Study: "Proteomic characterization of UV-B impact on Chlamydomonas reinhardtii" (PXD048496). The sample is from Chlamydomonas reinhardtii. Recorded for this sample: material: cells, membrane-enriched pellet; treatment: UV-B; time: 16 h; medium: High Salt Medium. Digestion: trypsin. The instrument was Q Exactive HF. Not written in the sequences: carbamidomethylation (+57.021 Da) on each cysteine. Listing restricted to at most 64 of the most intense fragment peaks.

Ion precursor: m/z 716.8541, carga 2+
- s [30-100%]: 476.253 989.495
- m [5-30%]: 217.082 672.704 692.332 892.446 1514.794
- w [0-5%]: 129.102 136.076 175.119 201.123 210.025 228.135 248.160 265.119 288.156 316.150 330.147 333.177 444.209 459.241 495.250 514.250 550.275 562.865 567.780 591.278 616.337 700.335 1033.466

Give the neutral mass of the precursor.
A neutral mass of 1431.694 Da follows from (m/z − 1.00728) × 2.

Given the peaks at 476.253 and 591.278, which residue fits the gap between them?
The gap equals 115.025 and corresponds to aspartate (D), which has a residue mass of 115.027.

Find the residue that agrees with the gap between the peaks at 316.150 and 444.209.
Delta = 128.059; match: glutamine (Q) (residue mass 128.059).

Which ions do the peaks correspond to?
129.102 = y1-H2O; 201.123 = internal SL; 217.082 = b2; 228.135 = internal VQ; 248.160 = y2; 288.156 = a3; 316.150 = b3; 330.147 = internal PMT; 444.209 = b4; 476.253 = y4; 495.250 = y9++; 514.250 = internal PSLTD; 550.275 = y10-H2O++; 591.278 = y5; 692.332 = y6; 892.446 = y8; 989.495 = y9

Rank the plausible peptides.
#1 TDVQPSLTDPMTK - almost certain

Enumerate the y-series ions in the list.
y2, y4, y5, y6, y8 and y9.